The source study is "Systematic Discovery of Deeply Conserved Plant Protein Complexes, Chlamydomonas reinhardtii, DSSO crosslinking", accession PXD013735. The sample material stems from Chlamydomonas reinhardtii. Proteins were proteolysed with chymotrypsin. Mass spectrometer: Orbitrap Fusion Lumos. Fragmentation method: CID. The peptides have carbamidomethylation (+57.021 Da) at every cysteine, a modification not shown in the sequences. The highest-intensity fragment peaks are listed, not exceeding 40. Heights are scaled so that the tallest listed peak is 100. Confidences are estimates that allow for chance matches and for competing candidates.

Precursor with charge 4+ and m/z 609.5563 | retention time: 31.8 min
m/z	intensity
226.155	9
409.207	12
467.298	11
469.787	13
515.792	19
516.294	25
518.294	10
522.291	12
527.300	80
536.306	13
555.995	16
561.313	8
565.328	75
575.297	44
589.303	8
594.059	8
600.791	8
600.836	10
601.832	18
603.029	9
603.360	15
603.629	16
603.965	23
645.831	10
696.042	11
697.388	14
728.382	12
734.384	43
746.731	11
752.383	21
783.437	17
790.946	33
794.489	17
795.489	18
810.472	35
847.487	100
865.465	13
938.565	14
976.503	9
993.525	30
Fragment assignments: no assignments
Candidates, best first: none found
Neutral mass: 2434.196 Da